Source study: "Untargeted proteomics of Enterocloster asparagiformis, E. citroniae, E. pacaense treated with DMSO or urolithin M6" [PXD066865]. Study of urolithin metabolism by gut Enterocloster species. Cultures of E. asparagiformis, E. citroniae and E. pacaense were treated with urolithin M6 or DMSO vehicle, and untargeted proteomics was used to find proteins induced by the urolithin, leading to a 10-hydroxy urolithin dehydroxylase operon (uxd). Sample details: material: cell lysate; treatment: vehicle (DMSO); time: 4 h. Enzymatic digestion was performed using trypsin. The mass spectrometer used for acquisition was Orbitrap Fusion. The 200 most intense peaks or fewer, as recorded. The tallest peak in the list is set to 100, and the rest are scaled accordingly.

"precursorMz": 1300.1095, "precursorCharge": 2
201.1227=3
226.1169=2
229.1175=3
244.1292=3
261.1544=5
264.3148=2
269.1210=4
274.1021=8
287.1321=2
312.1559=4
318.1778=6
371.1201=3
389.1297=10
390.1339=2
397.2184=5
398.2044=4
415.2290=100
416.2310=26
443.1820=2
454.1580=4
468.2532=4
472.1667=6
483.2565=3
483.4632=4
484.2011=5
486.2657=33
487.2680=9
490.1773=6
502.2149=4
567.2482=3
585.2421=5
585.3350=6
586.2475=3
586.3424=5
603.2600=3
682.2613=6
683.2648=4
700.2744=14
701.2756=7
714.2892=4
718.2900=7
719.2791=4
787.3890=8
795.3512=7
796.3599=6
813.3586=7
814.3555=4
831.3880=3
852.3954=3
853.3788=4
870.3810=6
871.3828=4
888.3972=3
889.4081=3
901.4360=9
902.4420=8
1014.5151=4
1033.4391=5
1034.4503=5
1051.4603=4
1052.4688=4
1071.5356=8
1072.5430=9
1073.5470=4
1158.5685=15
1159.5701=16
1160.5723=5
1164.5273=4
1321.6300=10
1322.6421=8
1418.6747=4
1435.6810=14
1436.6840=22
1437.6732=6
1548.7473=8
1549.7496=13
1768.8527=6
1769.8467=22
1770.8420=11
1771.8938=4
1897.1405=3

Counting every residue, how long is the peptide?
25 amino acid residues.

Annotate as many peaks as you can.
261.1544	y2
318.1778	y3
415.2290	y4
486.2657	y5
585.3350	y6
787.3890	y8
901.4360	y9
1014.5151	y10
1071.5356	y11
1158.5685	y12
1321.6300	y13
1435.6810	y14
1548.7473	y15
1768.8527	y17
229.1175	b2
502.2149	b5
718.2900	b7
831.3880	b8
888.3972	b9
1051.4603	b10
1164.5273	b11
244.1292	y2-NH3
397.2184	y4-H2O
398.2044	y4-NH3
1418.6747	y14-NH3
312.1559	b3-H2O
484.2011	b5-H2O
700.2744	b7-H2O
813.3586	b8-H2O
870.3810	b9-H2O
1033.4391	b10-H2O
201.1227	a2
226.1169	APG internal
274.1021	TGD internal
389.1297	TGDD internal
390.1339	TGDD internal isotope
416.2310	y4 isotope
487.2680	y5 isotope
701.2756	b7-H2O isotope
814.3555	b8-H2O isotope
871.3828	b9-H2O isotope
889.4081	b9 isotope
902.4420	y9 isotope
1034.4503	b10-H2O isotope
1052.4688	b10 isotope
1072.5430	y11 isotope
1073.5470	y11 2nd isotope
1159.5701	y12 isotope
1160.5723	y12 2nd isotope
1322.6421	y13 isotope
1436.6840	y14 isotope
1549.7496	y15 isotope

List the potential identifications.
EVTGDDTIGYINYSGLNSDVAPGNK
Certainty: 98%